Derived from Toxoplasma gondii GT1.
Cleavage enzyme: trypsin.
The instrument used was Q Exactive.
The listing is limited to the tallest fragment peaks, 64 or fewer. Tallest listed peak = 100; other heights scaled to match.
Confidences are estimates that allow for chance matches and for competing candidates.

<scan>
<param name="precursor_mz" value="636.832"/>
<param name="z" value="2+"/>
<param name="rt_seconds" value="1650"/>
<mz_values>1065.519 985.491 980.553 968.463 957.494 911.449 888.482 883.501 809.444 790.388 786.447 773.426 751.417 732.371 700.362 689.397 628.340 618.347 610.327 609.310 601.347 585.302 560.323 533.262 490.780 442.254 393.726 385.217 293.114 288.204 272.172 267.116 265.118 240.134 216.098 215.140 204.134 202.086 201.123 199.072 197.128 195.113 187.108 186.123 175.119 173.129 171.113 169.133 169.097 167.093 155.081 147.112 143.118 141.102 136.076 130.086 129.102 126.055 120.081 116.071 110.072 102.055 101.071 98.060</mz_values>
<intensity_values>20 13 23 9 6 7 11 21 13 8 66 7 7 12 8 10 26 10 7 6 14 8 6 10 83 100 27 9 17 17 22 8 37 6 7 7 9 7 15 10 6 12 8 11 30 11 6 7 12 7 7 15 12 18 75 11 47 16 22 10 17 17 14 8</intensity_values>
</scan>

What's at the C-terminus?
R = arginine.

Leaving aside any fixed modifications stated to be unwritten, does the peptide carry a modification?
No, none.

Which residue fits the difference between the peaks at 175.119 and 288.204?
The gap equals 113.085 and corresponds to leucine or isoleucine (L/I), which has a residue mass of 113.084.

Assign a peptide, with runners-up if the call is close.
YEPPPAASTALR (very high)

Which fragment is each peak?
102.055 is imm E, 136.076 is imm Y, 141.102 is int PA-CO, 169.097 is int PA, 175.119 is y1+, 195.113 is int PP, 240.134 is int PAA, 265.118 is a2+, 288.204 is y2+, 293.114 is b2+, 385.217 is y8-NH3++, 393.726 is y8++, 442.254 is y9++, 490.780 is y10++, 689.397 is y7+, 786.447 is y8+, 883.501 is y9+, 980.553 is y10+

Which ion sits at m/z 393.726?
m/z: 393.726 | Ion: y8++ | Description: the last 8 residues (PAASTALR), charge 2+